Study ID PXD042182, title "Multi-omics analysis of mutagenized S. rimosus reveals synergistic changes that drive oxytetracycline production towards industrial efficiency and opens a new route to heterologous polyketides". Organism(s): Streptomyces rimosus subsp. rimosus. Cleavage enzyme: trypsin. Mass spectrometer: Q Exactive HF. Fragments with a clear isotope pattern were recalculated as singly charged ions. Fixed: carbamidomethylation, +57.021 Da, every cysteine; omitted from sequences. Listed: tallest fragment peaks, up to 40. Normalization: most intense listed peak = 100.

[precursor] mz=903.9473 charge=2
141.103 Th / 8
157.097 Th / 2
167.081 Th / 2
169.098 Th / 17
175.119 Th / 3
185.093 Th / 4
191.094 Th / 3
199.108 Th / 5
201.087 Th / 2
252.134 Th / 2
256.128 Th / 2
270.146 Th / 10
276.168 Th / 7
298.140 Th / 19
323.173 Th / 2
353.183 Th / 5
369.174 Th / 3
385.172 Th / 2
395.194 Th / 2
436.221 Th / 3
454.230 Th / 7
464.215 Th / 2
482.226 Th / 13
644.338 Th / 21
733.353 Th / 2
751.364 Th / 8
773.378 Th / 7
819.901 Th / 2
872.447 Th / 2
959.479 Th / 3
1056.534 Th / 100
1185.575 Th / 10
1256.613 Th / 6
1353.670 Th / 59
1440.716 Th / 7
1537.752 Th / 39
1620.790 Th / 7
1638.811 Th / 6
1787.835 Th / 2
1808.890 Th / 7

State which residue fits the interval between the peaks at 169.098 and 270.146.
gap=101.048; residue=threonine (T); residue mass=101.048

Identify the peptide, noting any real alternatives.
  APTPSPAEPSVEPAAETR	very strong, 99%

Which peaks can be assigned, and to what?
175.119	y1
276.168	y2
644.338	y6
773.378	y7
872.447	y8
959.479	y9
1056.534	y10
1185.575	y11
1256.613	y12
1353.670	y13
1537.752	y15
1638.811	y16
819.901	y16++
169.098	b2
270.146	b3
454.230	b5
751.364	b8
1620.790	y16-H2O
252.134	b3-H2O
436.221	b5-H2O
733.353	b8-H2O
141.103	a2
157.097	internal PS-CO
167.081	internal PS-H2O
185.093	internal PS
199.108	internal PT
201.087	internal AE
256.128	internal SPA
298.140	internal PAE
353.183	internal PSPA
385.172	internal SPAE
395.194	internal PAEP
482.226	internal PSPAE

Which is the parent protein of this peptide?
NADH-quinone oxidoreductase subunit L (nuoL1, A0ABY3Z4C2), residues 449 to 466.

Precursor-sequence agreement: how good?
Taking 903.9471 as the calculated m/z, the error equals +0.3 ppm.